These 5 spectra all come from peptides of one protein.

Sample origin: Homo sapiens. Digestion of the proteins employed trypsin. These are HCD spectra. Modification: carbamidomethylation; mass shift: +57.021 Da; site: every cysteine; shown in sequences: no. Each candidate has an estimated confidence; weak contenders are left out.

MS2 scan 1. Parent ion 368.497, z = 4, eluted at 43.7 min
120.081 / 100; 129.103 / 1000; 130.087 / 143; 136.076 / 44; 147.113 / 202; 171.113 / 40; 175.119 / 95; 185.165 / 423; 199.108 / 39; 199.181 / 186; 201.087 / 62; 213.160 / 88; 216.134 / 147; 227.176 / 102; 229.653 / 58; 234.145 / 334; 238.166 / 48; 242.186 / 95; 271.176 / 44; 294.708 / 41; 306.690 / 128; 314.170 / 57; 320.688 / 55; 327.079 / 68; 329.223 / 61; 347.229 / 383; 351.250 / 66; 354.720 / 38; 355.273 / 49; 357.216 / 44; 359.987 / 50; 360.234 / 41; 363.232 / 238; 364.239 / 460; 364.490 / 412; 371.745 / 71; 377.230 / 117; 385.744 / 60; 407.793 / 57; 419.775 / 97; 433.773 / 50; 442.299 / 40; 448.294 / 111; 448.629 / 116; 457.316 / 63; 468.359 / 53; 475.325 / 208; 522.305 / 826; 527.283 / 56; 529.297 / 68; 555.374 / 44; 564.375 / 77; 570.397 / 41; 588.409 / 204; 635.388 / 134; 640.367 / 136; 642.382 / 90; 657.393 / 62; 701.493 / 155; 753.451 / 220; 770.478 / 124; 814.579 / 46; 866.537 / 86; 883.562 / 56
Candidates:
#1 KSKAELLLLKLSK 0.99
Peak annotations: 129.103: y1-H2O, 130.087: y1-NH3, 147.113: y1, 199.108: b2-NH3, 199.181: internal-LL-CO, 201.087: internal-AE, 216.134: b2, 227.176: internal-LL, 229.653: y4-NH3^2, 234.145: y2, 238.166: y4^2, 242.186: internal-LK, 294.708: y5^2, 314.170: internal-AEL, 320.688: b6-NH3^2, 347.229: y3, 351.250: y6^2, 355.273: internal-LLK, 364.239: parent-NH3^4, 364.490: parent-NH3^4 isotope, 377.230: b7-NH3^2, 385.744: b7^2, 407.793: y7^2, 433.773: b8-NH3^2, 448.294: y12^3, 448.629: y12^3 isotope, 457.316: y4-H2O, 468.359: internal-LLLK, 475.325: y4, 527.283: b5-NH3, 555.374: y10-H2O^2, 564.375: y10^2, 570.397: y5-H2O, 588.409: y5, 640.367: b6-NH3, 657.393: b6, 701.493: y6, 753.451: b7-NH3, 770.478: b7, 814.579: y7, 866.537: b8-NH3, 883.562: b8

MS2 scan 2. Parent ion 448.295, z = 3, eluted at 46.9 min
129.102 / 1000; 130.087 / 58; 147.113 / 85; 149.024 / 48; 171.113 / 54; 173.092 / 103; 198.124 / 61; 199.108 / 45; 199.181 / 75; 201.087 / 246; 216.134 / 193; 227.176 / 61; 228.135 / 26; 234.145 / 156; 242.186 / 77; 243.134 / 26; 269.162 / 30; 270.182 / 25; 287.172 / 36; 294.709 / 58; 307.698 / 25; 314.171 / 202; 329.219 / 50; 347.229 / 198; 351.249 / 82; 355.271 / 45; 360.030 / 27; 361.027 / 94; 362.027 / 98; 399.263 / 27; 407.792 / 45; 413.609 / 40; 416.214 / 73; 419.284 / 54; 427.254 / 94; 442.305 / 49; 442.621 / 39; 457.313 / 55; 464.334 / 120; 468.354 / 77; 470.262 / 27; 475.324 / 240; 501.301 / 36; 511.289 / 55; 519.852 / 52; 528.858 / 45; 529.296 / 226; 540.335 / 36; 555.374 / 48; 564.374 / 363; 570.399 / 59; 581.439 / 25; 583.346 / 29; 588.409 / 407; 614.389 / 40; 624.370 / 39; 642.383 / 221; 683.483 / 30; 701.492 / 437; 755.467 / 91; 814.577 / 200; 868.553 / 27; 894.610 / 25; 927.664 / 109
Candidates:
#1 SKAELLLLKLSK 0.99
Peak annotations: 129.102: y1-H2O, 130.087: y1-NH3, 147.113: y1, 173.092: internal-AE-CO, 198.124: b2-H2O, 199.108: b2-NH3, 199.181: internal-LL-CO, 201.087: internal-AE, 216.134: b2, 227.176: internal-LL, 234.145: y2, 242.186: internal-LK, 243.134: internal-EL, 269.162: b3-H2O, 287.172: b3, 294.709: y5^2, 314.171: internal-AEL, 329.219: y3-H2O, 347.229: y3, 351.249: y6^2, 355.271: internal-LLK, 407.792: y7^2, 416.214: b4, 419.284: y11^3, 427.254: internal-AELL, 442.305: internal-LKLS, 442.621: parent-NH3^3, 457.313: y4-H2O, 464.334: y8^2, 468.354: internal-LLLK, 475.324: y4, 501.301: a5, 511.289: b5-H2O, 519.852: y9-H2O^2, 528.858: y9^2, 529.296: b5, 555.374: b10^2, 564.374: y10^2, 570.399: y5-H2O, 588.409: y5, 614.389: a6, 624.370: b6-H2O, 642.383: b6, 683.483: y6-H2O, 701.492: y6, 755.467: b7, 814.577: y7, 868.553: b8, 927.664: y8

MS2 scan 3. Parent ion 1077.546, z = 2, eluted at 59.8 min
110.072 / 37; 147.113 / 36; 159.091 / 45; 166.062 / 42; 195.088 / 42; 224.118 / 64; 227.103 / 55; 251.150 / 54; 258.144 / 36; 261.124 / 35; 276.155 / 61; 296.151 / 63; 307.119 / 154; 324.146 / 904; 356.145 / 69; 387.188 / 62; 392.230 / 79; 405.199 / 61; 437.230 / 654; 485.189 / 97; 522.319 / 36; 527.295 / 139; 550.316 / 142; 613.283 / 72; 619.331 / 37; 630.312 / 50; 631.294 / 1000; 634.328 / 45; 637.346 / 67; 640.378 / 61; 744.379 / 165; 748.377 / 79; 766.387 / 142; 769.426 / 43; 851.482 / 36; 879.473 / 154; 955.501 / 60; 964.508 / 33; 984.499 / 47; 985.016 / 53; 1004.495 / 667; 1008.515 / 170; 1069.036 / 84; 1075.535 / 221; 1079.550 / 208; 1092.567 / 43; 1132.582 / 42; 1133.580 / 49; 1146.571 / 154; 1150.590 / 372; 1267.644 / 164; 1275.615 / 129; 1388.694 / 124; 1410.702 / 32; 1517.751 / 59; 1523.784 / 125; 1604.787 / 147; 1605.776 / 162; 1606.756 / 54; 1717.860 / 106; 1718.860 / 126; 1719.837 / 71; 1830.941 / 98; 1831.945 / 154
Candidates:
#1 WHLLSELEAAPYLPQ(deam)EEK 0.99
Peak annotations: 110.072: Imm-H, 147.113: y1, 159.091: Imm-W, 227.103: internal-PQ(deam), 251.150: internal-HL, 258.144: y2-H2O, 261.124: internal-PY, 276.155: y2, 296.151: a2, 324.146: b2, 356.145: internal-PQ(deam)E, 387.188: y3-H2O, 405.199: y3, 437.230: b3, 485.189: internal-PQ(deam)EE, 522.319: a4, 550.316: b4, 613.283: y5-H2O, 619.331: b5-H2O, 631.294: y5, 637.346: b5, 744.379: y6, 748.377: b6-H2O, 766.387: b6, 851.482: a7, 879.473: b7, 984.499: y17^2, 1004.495: y8, 1008.515: b8, 1069.036: parent-NH3^2, 1075.535: y9, 1079.550: b9, 1132.582: b10-H2O, 1133.580: b10-H2O isotope, 1146.571: y10, 1150.590: b10, 1275.615: y11, 1388.694: y12, 1410.702: b12, 1517.751: y13, 1523.784: b13, 1604.787: y14, 1717.860: y15, 1718.860: y15 isotope, 1830.941: y16, 1831.945: y16 isotope

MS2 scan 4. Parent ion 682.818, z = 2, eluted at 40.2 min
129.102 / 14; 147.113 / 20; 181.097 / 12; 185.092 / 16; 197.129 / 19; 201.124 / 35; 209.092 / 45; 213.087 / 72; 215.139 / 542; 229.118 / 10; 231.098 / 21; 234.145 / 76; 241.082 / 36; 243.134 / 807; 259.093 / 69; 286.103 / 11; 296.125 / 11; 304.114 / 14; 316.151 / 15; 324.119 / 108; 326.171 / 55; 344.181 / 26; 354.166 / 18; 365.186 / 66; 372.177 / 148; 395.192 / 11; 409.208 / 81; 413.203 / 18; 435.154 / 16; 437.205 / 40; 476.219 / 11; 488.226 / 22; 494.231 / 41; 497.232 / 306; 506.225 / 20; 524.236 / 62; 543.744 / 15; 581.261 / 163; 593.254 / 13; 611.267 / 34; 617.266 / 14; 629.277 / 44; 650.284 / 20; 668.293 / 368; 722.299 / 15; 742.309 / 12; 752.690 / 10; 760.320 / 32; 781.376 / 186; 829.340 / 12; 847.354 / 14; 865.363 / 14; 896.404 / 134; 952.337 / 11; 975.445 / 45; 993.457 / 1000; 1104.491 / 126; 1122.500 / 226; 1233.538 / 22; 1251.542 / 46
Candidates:
#1 LEQ(deam)PDLSSEMSK 0.99
Peak annotations: 129.102: y1-H2O, 147.113: y1, 185.092: internal-PD-CO, 201.124: internal-LS, 213.087: internal-PD, 215.139: a2, 229.118: internal-DL, 231.098: internal-EQ(deam)-CO, 234.145: y2, 241.082: internal-EQ(deam)-H2O, 243.134: b2, 259.093: internal-EQ(deam), 286.103: internal-SSE-H2O, 304.114: internal-SSE, 316.151: internal-DLS, 326.171: internal-PDL, 344.181: a3, 354.166: b3-H2O, 365.186: y3, 372.177: b3, 413.203: internal-PDLS, 435.154: internal-SSEM, 476.219: y4-H2O, 488.226: y9-H2O^2, 494.231: y4, 497.232: y9^2, 581.261: y5, 617.266: y11-H2O^2, 629.277: internal-PDLSSE, 650.284: y6-H2O, 668.293: y6, 781.376: y7, 896.404: y8, 975.445: y9-H2O, 993.457: y9, 1104.491: y10-H2O, 1122.500: y10, 1233.538: y11-H2O, 1251.542: y11

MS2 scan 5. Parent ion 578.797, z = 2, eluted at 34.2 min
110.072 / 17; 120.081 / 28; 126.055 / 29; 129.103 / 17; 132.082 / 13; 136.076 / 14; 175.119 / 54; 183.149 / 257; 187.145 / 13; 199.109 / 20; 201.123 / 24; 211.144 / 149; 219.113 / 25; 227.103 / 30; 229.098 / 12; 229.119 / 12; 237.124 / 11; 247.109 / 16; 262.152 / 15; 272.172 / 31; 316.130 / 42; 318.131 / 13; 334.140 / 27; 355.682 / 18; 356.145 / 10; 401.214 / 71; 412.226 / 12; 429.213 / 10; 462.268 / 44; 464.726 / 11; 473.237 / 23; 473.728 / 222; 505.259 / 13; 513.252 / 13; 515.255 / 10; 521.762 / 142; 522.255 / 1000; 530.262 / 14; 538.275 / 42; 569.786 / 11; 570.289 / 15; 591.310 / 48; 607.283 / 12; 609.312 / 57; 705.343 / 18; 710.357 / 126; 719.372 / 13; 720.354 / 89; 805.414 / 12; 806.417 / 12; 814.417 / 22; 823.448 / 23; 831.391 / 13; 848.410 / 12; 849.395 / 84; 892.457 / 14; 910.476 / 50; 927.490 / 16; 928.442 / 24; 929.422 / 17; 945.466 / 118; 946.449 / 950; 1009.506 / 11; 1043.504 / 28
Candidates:
#1 LPPEQ(deam)ESLSR 0.99
Peak annotations: 175.119: y1, 183.149: a2, 199.109: internal-PE-CO, 201.123: internal-SL, 211.144: b2, 227.103: internal-PE, 262.152: y2, 356.145: internal-PEQ(deam), 462.268: y4, 464.726: y8-H2O^2, 473.728: y8^2, 513.252: y9-H2O^2, 522.255: y9^2, 569.786: parent-H2O^2, 570.289: parent-NH3^2, 591.310: y5, 720.354: y6, 831.391: y7-H2O, 849.395: y7, 928.442: y8-H2O, 929.422: y8-NH3, 946.449: y8, 1043.504: y9

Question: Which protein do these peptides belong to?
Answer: General transcription factor 3C polypeptide 2 (GTF3C2, Q8WUA4).

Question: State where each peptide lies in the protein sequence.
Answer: LPPEQESLSR (69-78), LEQPDLSSEMSK (79-90), KSKAELLLLKLSK (146-158), SKAELLLLKLSK (147-158), WHLLSELEAAPYLPQEEK (337-354).

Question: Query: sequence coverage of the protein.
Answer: Coverage = 53/911 residues = 6%.